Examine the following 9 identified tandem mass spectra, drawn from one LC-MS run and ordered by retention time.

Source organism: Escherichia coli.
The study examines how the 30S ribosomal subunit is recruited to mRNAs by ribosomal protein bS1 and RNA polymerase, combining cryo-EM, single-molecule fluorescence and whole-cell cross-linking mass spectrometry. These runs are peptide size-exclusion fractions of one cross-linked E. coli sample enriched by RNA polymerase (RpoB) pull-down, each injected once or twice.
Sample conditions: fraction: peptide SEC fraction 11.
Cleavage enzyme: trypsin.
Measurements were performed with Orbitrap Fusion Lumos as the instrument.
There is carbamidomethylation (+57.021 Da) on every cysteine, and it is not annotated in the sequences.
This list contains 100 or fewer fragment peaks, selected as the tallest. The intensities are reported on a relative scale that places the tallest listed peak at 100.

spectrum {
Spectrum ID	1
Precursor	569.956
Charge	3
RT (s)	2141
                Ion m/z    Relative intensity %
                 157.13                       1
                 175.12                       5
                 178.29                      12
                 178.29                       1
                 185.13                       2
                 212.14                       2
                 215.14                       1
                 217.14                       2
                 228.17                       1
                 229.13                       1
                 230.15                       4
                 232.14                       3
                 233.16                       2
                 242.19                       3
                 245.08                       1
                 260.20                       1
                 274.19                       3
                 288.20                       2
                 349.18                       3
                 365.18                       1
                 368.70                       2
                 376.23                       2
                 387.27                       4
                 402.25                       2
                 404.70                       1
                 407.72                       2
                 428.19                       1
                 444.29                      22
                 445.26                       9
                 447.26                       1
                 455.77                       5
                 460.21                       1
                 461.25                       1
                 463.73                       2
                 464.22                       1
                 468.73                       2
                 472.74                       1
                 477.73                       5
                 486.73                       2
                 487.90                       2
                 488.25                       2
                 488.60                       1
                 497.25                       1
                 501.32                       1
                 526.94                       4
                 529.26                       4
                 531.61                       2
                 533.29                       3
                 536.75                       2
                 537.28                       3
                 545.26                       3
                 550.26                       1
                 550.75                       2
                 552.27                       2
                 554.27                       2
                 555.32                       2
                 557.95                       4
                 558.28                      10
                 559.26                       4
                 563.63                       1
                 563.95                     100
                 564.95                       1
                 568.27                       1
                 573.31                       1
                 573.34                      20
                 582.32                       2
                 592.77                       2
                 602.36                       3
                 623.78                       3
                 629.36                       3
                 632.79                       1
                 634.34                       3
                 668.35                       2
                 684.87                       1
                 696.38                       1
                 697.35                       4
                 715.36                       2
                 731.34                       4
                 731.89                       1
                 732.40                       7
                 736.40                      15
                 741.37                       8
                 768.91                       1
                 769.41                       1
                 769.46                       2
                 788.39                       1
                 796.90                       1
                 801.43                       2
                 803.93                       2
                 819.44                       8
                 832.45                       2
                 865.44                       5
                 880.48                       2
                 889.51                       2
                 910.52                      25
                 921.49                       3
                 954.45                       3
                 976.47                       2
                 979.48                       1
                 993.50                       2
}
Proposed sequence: EDKKVDQEYEGIVR
Probability: 99%
Modified residues: none | Elemental formula: C73H118N20O27 | Neutral mass: 1706.846 Da
Fragment assignments: 175.12 [y1+] | 228.17 [internal KV] | 245.08 [b2+] | 274.19 [y2+] | 349.18 [b6-H2O++] | 368.70 [y6++] | 387.27 [y3+] | 444.29 [y4+] | 477.73 [b8-H2O++] | 486.73 [b8++] | 488.25 [y8-H2O++] | 488.60 [y12+++] | 497.25 [y8++] | 526.94 [y13+++] | 555.32 [y5-H2O+] | 559.26 [b9-H2O++] | 563.95 [precursor-H2O+++] | 568.27 [b9++] | 573.34 [y5+] | 582.32 [b5-H2O+] | 623.78 [b10-H2O++] | 632.79 [b10++] | 668.35 [y11++] | 697.35 [b6-H2O+] | 715.36 [b6+] | 732.40 [y12++] | 736.40 [y6+] | 865.44 [y7+] | 954.45 [b8-H2O+] | 976.47 [y8-NH3+] | 993.50 [y8+]

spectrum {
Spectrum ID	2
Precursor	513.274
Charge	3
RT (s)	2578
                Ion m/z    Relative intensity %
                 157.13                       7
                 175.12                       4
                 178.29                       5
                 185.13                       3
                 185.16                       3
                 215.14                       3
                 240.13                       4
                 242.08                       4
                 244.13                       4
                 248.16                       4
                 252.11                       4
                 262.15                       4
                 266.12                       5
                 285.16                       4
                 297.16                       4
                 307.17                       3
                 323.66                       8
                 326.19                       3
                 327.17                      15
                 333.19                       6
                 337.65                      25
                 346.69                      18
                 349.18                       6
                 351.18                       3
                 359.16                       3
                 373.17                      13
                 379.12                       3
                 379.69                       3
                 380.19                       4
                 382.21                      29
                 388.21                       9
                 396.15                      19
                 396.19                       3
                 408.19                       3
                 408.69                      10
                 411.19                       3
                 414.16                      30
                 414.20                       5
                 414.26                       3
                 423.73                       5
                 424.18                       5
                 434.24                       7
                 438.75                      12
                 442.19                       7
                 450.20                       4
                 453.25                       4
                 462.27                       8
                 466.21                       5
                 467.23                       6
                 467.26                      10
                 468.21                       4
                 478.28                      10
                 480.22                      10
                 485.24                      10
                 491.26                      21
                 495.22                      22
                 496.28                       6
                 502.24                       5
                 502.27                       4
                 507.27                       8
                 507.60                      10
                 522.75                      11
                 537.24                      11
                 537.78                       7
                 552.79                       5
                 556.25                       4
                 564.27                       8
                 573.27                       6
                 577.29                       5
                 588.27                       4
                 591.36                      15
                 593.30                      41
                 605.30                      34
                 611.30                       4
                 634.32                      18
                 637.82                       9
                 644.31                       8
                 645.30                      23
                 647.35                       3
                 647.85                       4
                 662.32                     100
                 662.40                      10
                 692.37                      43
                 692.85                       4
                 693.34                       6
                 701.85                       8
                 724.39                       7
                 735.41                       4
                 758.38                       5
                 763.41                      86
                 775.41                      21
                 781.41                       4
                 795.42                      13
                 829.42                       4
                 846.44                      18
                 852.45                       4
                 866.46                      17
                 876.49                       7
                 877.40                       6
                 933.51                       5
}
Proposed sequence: HNVELVAIGNGTASR
Probability: 99%
Modified residues: none | Elemental formula: C64H108N22O22 | Neutral mass: 1536.800 Da
Fragment assignments: 157.13 [internal AI-CO] | 175.12 [y1+] | 185.13 [internal AI] | 252.11 [b2+] | 262.15 [y2+] | 285.16 [internal IGN] | 297.16 [b5++] | 333.19 [y3+] | 346.69 [b6++] | 351.18 [b3+] | 379.69 [y8-NH3++] | 382.21 [b7++] | 388.21 [y8++] | 423.73 [y9++] | 434.24 [y4+] | 438.75 [b8++] | 467.26 [b9++] | 480.22 [b4+] | 491.26 [y5+] | 507.27 [precursor-H2O+++] | 507.60 [precursor-NH3+++] | 552.79 [b11++] | 588.27 [y6-NH3+] | 593.30 [b5+] | 605.30 [y6+] | 644.31 [y7-H2O+] | 645.30 [y7-NH3+] | 662.32 [y7+] | 692.37 [b6+] | 735.41 [a7+] | 758.38 [y8-NH3+] | 763.41 [b7+] | 775.41 [y8+] | 829.42 [y9-NH3+] | 846.44 [y9+] | 876.49 [b8+] | 933.51 [b9+]

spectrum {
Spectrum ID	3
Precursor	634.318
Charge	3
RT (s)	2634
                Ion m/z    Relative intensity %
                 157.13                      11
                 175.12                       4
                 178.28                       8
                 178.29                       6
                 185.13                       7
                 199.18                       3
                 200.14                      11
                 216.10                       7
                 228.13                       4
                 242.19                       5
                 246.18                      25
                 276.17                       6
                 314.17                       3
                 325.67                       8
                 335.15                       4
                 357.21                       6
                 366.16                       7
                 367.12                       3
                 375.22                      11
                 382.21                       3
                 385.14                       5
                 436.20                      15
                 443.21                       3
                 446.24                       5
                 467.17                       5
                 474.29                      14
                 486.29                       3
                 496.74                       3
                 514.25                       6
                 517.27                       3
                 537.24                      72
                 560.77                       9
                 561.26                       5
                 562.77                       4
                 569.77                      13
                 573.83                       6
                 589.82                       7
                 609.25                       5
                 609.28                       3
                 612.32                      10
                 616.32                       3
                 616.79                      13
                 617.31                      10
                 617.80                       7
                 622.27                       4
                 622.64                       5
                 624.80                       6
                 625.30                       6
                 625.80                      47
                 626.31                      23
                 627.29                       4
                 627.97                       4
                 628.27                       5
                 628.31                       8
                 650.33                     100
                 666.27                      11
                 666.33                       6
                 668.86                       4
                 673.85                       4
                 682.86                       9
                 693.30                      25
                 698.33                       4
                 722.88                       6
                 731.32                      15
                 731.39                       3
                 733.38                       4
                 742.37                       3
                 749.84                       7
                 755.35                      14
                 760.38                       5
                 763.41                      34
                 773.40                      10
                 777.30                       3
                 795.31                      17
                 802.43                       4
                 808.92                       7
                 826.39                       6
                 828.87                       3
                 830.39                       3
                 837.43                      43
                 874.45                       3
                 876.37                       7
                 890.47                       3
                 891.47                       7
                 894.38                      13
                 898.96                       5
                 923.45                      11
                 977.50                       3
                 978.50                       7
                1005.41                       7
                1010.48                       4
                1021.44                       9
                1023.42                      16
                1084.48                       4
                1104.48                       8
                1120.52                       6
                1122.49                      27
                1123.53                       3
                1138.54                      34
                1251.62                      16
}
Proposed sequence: LKSENTSYSQIITTCR
Probability: 99%
Modified residues: only the fixed ones | Elemental formula: C79H133N23O29S | Neutral mass: 1899.932 Da
Fragment assignments: 175.12 [y1+] | 216.10 [internal NT] | 242.19 [b2+] | 325.67 [y5++] | 335.15 [y2+] | 382.21 [y6++] | 436.20 [y3+] | 446.24 [y7++] | 496.74 [b9-H2O++] | 537.24 [y4+] | 560.77 [b10-H2O++] | 561.26 [b10-NH3++] | 562.77 [y9-NH3++] | 569.77 [b10++] | 617.31 [b11-H2O++] | 617.80 [b11-NH3++] | 626.31 [b11++] | 650.33 [y5+] | 673.85 [b12-H2O++] | 682.86 [b12++] | 733.38 [b13++] | 742.37 [b7-H2O+] | 760.38 [b7+] | 763.41 [y6+] | 830.39 [y14++] | 874.45 [y7-NH3+] | 891.47 [y7+] | 923.45 [b8+] | 978.50 [y8+] | 1010.48 [b9+] | 1120.52 [b10-H2O+] | 1138.54 [b10+] | 1251.62 [b11+]

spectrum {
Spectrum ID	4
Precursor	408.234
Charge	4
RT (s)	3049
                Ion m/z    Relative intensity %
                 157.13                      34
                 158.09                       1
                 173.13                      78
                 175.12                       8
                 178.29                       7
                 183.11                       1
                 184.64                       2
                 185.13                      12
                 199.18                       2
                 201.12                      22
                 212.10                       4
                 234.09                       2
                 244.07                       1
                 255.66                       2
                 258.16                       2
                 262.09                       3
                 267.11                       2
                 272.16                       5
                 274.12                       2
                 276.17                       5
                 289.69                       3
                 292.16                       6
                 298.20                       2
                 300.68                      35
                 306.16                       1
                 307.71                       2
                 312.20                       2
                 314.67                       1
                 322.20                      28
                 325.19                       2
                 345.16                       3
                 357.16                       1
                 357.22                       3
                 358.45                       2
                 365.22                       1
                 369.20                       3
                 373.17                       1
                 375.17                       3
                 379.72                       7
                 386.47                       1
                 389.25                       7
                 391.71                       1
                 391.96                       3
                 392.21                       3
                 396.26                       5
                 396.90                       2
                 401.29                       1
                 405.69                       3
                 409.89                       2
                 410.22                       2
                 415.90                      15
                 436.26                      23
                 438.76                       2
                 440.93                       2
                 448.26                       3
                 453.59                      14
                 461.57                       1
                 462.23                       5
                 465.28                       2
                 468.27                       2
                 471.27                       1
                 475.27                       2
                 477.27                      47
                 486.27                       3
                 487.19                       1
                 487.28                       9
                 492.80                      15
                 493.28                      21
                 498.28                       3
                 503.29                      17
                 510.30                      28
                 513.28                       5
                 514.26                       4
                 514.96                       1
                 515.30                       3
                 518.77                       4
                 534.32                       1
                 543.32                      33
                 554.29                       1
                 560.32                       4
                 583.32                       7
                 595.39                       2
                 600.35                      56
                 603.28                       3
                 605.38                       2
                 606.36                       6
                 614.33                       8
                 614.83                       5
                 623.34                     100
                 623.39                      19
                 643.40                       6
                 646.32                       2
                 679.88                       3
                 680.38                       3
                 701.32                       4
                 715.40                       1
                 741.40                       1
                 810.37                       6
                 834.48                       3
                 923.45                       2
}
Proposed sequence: SLAICTLLDKPSRR
Probability: 99%
Modified residues: only the fixed ones | Elemental formula: C69H124N22O21S | Neutral mass: 1628.907 Da
Fragment assignments: 157.13 [internal LA-CO] | 158.09 [y1-NH3+] | 173.13 [a2+] | 175.12 [y1+] | 183.11 [b2-H2O+] | 185.13 [internal LA] | 201.12 [b2+] | 234.09 [internal CT-CO] | 244.07 [internal CT-H2O] | 258.16 [y4++] | 262.09 [internal CT] | 272.16 [b3+] | 274.12 [internal IC] | 322.20 [y5++] | 345.16 [internal AIC] | 357.16 [internal ICT-H2O] | 375.17 [internal ICT] | 379.72 [y6++] | 386.47 [y13++++] | 415.90 [y10+++] | 436.26 [y7++] | 453.59 [y11+++] | 477.27 [y12+++] | 492.80 [y8++] | 498.28 [y4-NH3+] | 514.96 [y13+++] | 515.30 [y4+] | 534.32 [y9-H2O++] | 543.32 [y9++] | 614.33 [y10-H2O++] | 614.83 [y10-NH3++] | 623.34 [y10++] | 643.40 [y5+] | 646.32 [b6+] | 679.88 [y11++] | 680.38 [y11++ M+1] | 715.40 [y12++] | 741.40 [b7-H2O+]

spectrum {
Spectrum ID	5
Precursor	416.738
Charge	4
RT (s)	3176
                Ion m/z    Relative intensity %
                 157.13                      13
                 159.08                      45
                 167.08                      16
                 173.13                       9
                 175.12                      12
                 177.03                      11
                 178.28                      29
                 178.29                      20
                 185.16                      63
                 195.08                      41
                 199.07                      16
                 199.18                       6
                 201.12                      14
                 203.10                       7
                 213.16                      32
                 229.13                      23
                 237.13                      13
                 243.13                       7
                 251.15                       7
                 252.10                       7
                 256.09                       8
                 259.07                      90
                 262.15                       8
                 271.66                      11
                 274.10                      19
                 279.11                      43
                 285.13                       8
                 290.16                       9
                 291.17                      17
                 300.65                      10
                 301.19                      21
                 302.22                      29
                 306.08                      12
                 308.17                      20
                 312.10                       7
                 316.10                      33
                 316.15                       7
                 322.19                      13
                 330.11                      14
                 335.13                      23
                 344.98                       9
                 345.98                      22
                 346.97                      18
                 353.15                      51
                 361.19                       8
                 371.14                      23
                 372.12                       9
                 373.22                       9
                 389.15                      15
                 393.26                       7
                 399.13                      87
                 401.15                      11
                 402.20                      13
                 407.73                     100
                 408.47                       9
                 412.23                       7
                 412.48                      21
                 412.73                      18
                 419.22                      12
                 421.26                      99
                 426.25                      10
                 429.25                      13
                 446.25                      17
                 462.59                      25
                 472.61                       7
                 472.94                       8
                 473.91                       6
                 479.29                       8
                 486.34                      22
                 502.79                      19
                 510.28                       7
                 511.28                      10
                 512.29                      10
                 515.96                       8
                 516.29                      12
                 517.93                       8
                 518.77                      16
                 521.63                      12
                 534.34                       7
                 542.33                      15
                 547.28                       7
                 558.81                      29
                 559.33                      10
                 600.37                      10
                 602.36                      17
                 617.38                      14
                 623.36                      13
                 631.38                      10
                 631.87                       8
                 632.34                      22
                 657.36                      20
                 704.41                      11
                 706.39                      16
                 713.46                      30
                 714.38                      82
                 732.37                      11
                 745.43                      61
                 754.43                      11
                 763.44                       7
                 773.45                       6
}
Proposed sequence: TFHALALHIIQQGSK
Probability: 90%
Modified residues: none | Elemental formula: C76H122N22O20 | Neutral mass: 1662.923 Da
Fragment assignments: 291.17 [y3+] | 373.22 [b10+++] | 402.20 [y4-NH3+] | 412.23 [precursor-H2O++++] | 412.48 [precursor-NH3++++] | 412.73 [precursor-NH3++++ M+1] | 419.22 [y4+] | 446.25 [b8++] | 472.61 [y13+++] | 472.94 [y13+++ M+1] | 502.79 [b9++] | 521.63 [y14+++] | 547.28 [y5+] | 559.33 [b10++] | 623.36 [b11++] | 754.43 [b7+] | 773.45 [y7+]

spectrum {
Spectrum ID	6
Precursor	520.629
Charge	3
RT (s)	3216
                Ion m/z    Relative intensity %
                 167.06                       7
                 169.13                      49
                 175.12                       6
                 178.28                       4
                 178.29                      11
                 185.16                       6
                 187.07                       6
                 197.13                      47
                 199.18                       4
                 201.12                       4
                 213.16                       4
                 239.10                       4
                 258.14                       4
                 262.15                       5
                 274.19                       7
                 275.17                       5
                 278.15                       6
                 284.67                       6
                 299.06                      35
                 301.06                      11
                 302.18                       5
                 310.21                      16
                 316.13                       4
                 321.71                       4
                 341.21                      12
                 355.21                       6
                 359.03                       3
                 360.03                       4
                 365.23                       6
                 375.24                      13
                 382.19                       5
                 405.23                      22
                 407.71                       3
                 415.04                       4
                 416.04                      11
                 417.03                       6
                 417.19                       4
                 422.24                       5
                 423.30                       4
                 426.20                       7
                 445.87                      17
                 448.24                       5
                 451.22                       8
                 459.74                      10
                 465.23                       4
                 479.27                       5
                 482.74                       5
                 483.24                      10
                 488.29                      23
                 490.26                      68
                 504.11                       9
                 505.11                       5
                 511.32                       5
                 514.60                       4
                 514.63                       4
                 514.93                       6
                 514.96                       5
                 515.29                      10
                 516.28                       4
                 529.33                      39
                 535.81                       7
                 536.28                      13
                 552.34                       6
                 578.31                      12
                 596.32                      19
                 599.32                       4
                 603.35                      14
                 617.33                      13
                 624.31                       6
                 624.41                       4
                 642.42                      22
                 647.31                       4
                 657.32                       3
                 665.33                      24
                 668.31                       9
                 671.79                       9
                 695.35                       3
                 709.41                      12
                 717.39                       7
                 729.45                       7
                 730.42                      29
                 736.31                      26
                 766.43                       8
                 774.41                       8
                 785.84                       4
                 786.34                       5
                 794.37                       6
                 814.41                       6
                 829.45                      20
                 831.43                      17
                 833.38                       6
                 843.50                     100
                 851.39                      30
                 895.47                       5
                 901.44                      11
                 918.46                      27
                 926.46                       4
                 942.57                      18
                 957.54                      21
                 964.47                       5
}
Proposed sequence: KTVSIISGGNIDLSR
Probability: 99%
Modified residues: none | Elemental formula: C66H118N20O23 | Neutral mass: 1558.865 Da
Fragment assignments: 175.12 [y1+] | 258.14 [internal ISG] | 262.15 [y2+] | 302.18 [y5++] | 316.13 [internal SGGN] | 321.71 [b6++] | 365.23 [b7++] | 375.24 [y3+] | 407.71 [y8-NH3++] | 451.22 [y9-NH3++] | 459.74 [y9++] | 479.27 [b10++] | 490.26 [y4+] | 511.32 [b5-H2O+] | 514.63 [precursor-H2O+++] | 514.96 [precursor-NH3+++] | 516.28 [y10++] | 529.33 [b5+] | 535.81 [b11++] | 603.35 [y5+] | 624.41 [b6-H2O+] | 642.42 [b6+] | 717.39 [y6+] | 729.45 [b7+] | 774.41 [y7+] | 814.41 [y8-NH3+] | 831.43 [y8+] | 843.50 [b9+] | 901.44 [y9-NH3+] | 918.46 [y9+] | 957.54 [b10+]

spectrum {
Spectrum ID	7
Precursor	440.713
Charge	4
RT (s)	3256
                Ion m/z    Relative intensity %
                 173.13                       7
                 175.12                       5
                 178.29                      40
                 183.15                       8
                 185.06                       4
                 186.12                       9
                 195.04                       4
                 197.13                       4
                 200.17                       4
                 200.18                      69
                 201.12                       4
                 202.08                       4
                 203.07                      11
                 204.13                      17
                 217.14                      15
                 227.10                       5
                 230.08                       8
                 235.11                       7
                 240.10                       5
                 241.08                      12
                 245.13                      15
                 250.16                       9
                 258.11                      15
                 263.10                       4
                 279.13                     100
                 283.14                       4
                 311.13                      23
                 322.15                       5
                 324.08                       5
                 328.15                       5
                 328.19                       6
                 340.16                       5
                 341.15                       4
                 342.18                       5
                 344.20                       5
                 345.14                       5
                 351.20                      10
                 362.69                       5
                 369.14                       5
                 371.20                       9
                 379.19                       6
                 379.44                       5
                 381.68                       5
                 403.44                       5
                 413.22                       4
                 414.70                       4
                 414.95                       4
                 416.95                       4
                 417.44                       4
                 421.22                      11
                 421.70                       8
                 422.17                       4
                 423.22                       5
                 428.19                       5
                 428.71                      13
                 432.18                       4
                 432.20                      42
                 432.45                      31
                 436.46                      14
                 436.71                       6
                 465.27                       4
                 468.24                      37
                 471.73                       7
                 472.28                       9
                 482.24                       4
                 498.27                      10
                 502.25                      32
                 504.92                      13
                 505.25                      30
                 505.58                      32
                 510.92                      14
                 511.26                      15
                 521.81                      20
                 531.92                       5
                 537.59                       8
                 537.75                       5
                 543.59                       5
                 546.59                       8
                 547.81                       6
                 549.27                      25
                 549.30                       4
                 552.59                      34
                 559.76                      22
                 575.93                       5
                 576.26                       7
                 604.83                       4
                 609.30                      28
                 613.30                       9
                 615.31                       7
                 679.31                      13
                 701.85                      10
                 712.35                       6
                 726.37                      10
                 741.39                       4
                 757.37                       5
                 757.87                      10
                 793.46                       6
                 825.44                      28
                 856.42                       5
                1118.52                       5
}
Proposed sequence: NDQGKVDFDKDFFGK
Probability: 99%
Modified residues: none | Elemental formula: C79H114N20O26 | Neutral mass: 1758.823 Da
Fragment assignments: 186.12 [y2-H2O+] | 202.08 [a2+] | 204.13 [y2+] | 230.08 [b2+] | 351.20 [y3+] | 362.69 [y6-NH3++] | 371.20 [y6++] | 428.71 [y7++] | 436.46 [precursor-NH3++++] | 436.71 [precursor-NH3++++ M+1] | 468.24 [y12+++] | 498.27 [y4+] | 502.25 [y8++] | 510.92 [y13+++] | 511.26 [y13+++ M+1] | 549.27 [y14+++] | 559.76 [y9++] | 609.30 [y10++] | 613.30 [y5+] | 701.85 [y12++] | 741.39 [y6+] | 757.37 [y13-NH3++] | 856.42 [y7+] | 1118.52 [y9+]

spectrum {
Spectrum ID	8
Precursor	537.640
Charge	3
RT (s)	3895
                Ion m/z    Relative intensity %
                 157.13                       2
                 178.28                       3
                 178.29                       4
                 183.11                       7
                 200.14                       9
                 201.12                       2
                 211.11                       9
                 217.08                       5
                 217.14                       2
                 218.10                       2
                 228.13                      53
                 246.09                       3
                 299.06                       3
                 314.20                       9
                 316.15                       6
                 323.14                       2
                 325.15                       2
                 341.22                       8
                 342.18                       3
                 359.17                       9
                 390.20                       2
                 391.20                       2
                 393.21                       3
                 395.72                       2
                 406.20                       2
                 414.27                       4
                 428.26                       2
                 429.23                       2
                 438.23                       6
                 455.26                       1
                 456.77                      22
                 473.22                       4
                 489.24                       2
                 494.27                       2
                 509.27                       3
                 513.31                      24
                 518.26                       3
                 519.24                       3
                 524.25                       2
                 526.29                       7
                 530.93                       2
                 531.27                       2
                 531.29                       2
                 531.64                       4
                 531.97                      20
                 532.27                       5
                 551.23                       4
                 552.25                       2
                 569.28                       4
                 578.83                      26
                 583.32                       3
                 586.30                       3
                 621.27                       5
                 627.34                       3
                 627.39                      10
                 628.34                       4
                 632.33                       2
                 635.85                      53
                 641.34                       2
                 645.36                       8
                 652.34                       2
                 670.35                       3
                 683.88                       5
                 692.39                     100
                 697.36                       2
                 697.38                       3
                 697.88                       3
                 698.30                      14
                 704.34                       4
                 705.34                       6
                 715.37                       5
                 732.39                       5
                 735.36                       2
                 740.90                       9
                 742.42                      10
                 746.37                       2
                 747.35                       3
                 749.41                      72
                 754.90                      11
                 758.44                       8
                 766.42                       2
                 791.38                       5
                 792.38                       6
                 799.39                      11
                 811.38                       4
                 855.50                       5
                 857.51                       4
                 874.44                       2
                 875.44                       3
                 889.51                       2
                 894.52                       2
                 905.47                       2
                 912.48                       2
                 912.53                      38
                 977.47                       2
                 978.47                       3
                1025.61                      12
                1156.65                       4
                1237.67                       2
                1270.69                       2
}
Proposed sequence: INLNMIGLDGRPAVK
Probability: 98%
Modified residues: none | Elemental formula: C70H123N21O20S | Neutral mass: 1609.898 Da
Fragment assignments: 200.14 [a2+] | 211.11 [b2-NH3+] | 218.10 [internal NM-CO] | 228.13 [b2+] | 246.09 [internal NM] | 314.20 [y6++] | 341.22 [b3+] | 342.18 [internal NLN] | 359.17 [internal LNM] | 414.27 [y4+] | 428.26 [y8++] | 438.23 [b4-NH3+] | 455.26 [b4+] | 456.77 [y9++] | 473.22 [internal NLNM] | 513.31 [y10++] | 531.64 [precursor-H2O+++] | 531.97 [precursor-NH3+++] | 569.28 [b5-NH3+] | 578.83 [y11++] | 586.30 [b5+] | 627.34 [y12-NH3++] | 627.39 [y6+] | 635.85 [y12++] | 683.88 [y13-NH3++] | 692.39 [y13++] | 740.90 [y14-NH3++] | 742.42 [y7+] | 749.41 [y14++] | 855.50 [y8+] | 894.52 [y9-H2O+] | 912.53 [y9+] | 1025.61 [y10+] | 1156.65 [y11+] | 1270.69 [y12+]

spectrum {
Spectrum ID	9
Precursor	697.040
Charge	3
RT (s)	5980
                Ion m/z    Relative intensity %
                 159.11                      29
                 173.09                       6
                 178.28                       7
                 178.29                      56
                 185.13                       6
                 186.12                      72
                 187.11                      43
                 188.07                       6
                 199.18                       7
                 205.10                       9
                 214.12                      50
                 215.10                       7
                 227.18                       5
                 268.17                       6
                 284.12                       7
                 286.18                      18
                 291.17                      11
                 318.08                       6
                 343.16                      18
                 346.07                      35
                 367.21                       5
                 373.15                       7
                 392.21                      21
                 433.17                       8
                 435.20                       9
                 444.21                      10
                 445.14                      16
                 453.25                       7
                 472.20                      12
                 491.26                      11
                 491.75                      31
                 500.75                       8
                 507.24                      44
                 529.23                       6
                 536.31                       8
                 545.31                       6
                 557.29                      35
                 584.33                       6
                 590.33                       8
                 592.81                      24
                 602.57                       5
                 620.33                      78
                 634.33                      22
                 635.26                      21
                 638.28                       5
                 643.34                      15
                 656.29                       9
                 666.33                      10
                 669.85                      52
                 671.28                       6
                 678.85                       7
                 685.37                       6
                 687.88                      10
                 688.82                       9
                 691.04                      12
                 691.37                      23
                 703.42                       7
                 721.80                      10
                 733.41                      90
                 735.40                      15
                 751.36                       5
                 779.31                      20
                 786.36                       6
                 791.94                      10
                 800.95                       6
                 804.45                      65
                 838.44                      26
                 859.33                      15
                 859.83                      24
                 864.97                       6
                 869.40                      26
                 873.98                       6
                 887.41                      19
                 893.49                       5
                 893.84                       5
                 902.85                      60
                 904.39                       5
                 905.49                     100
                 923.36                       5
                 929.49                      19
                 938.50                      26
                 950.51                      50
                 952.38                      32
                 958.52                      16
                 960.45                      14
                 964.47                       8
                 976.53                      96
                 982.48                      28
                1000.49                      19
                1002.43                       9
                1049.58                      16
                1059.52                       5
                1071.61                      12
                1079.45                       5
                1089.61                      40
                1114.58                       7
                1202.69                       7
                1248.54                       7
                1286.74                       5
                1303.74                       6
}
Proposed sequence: NVEEGGSLTIIATALIDTGSK
Probability: 99%
Modified residues: none | Elemental formula: C89H153N23O34 | Neutral mass: 2088.098 Da
Fragment assignments: 173.09 [internal AT] | 185.13 [internal IA] | 186.12 [a2+] | 199.18 [internal II-CO] | 214.12 [b2+] | 227.18 [internal II] | 268.17 [internal IAT-H2O] | 286.18 [internal IAT] | 291.17 [y3+] | 343.16 [b3+] | 367.21 [y7++] | 392.21 [y4+] | 444.21 [a4+] | 453.25 [y9++] | 472.20 [b4+] | 507.24 [y5+] | 529.23 [b5+] | 536.31 [y11-H2O++] | 545.31 [y11++] | 620.33 [y6+] | 691.04 [precursor-H2O+++] | 691.37 [precursor-NH3+++] | 733.41 [y7+] | 786.36 [b8+] | 804.45 [y8+] | 864.97 [y18-H2O++] | 869.40 [b9-H2O+] | 873.98 [y18++] | 887.41 [b9+] | 905.49 [y9+] | 929.49 [y19-H2O++] | 938.50 [y19++] | 958.52 [y10-H2O+] | 976.53 [y10+] | 982.48 [b10-H2O+] | 1000.49 [b10+] | 1071.61 [y11-H2O+] | 1089.61 [y11+] | 1202.69 [y12+] | 1303.74 [y13+]